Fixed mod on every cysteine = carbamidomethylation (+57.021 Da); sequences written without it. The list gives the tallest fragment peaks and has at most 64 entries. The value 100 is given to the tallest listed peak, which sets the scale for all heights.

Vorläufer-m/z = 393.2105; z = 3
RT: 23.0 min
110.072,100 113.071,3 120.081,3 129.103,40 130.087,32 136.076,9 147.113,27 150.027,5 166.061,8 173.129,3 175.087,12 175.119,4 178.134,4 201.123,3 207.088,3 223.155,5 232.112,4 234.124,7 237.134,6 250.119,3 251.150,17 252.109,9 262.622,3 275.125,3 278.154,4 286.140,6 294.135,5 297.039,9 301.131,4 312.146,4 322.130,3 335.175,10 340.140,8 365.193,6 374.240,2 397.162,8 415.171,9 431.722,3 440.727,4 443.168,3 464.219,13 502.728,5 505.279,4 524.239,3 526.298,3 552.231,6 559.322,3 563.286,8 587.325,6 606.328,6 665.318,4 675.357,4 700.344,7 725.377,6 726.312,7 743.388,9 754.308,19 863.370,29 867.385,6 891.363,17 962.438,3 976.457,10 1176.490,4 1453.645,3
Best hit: PTVHHTMGGLK, 0.99
Chemical formula: C51H84N16O14S
Monoisotopic mass: 1176.6074 Da
Precursor error: +2.0 ppm
Intensity explained: 40%
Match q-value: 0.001
Neutral mass: 1176.610 Da
Termini: one end was not made by the enzyme
Order not fixed by the main ion series: P1-V3, G8-L10
Identified fragments:
110.072,100(Imm-H) 113.071,3(unknown) 120.081,3(unknown) 129.103,40(y1-H2O) 130.087,32(y1-NH3) 136.076,9(unknown) 147.113,27(y1) 150.027,5(unknown) 166.061,8(unknown) 173.129,3(unknown) 175.087,12(unknown) 175.119,4(unknown) 178.134,4(unknown) 201.123,3(unknown) 207.088,3(unknown) 223.155,5(unknown) 232.112,4(unknown) 234.124,7(unknown) 237.134,6(unknown) 250.119,3(unknown) 251.150,17(unknown) 252.109,9(unknown) 262.622,3(unknown) 275.125,3(unknown) 278.154,4(unknown) 286.140,6(unknown) 294.135,5(unknown) 297.039,9(unknown) 301.131,4(unknown) 312.146,4(unknown) 322.130,3(unknown) 335.175,10(unknown) 340.140,8(unknown) 365.193,6(unknown) 374.240,2(y4) 397.162,8(unknown) 415.171,9(unknown) 431.722,3(y8-H2O++) 440.727,4(y8++) 443.168,3(unknown) 464.219,13(unknown) 502.728,5(unknown) 505.279,4(y5) 524.239,3(unknown) 526.298,3(unknown) 552.231,6(unknown) 559.322,3(unknown) 563.286,8(unknown) 587.325,6(unknown) 606.328,6(y6) 665.318,4(unknown) 675.357,4(unknown) 700.344,7(unknown) 725.377,6(y7-H2O) 726.312,7(unknown) 743.388,9(y7) 754.308,19(unknown) 863.370,29(unknown) 867.385,6(unknown) 891.363,17(unknown) 962.438,3(unknown) 976.457,10(unknown) 1176.490,4(unknown) 1453.645,3(unknown)

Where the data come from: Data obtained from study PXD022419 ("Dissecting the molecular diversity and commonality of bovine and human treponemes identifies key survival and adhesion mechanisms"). The peptides come from proteins digested with trypsin. Instrument = Q Exactive.